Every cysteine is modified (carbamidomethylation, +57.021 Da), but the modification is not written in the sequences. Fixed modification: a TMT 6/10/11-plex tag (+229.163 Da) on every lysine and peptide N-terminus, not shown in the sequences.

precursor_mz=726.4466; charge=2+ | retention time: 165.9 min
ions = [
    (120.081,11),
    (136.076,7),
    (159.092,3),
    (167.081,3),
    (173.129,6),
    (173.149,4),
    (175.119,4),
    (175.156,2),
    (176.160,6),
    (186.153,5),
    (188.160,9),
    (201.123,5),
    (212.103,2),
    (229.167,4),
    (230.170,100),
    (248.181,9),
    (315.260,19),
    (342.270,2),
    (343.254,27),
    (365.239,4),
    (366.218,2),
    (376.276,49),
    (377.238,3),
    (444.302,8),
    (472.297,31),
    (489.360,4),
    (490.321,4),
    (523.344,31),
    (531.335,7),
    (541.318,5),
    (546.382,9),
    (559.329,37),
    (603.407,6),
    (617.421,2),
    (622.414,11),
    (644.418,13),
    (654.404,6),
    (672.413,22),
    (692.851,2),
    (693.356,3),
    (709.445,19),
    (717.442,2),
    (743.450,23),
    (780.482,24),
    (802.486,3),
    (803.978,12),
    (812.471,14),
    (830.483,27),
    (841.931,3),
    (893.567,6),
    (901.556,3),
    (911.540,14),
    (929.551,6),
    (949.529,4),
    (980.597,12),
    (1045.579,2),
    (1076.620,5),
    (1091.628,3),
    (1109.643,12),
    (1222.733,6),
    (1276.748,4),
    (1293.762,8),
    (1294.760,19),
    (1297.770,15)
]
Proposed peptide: LESIASVFK
Confidence in the match: very strong
Modifications: only the fixed ones | Calculated monoisotopic mass: 1450.8801 Da | Precursor error: -1.0 ppm | Intensity explained: 77% | Backbone bonds with an ion: 8 of 8 | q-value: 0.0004 | Species: Homo sapiens | Residues whose order the peaks leave open: none
Peak identities: immonium F (120.081), internal SI-28 (173.129), internal SI (201.123), cleaved tag (230.170), a1 (315.260), b1 (343.254), y1 (376.276), a2 (444.302), b2 (472.297), y2 (523.344), a3 (531.335), b3-18 (541.318), b3 (559.329), y3 (622.414), a4 (644.418), b4-18 (654.404), b4 (672.413), y4 (709.445), precursor-18^2+ (717.442), b5 (743.450), y5 (780.482), a6 (802.486), b6-18 (812.471), b6 (830.483), y6 (893.567), a7 (901.556), b7-18 (911.540), b7 (929.551), y7 (980.597), b8 (1076.620), y8-18 (1091.628), y8 (1109.643)

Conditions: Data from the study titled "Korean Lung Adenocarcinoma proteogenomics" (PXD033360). Organism: Homo sapiens. Conditions of this sample: material: lung tissue; clinical group: never-smoker lung adenocarcinoma without EGFR or ALK alteration; extract: tryptic peptides, high-pH reversed-phase fraction, global proteome; fraction: 2. The protease here was trypsin. Instrument: Q Exactive, HCD.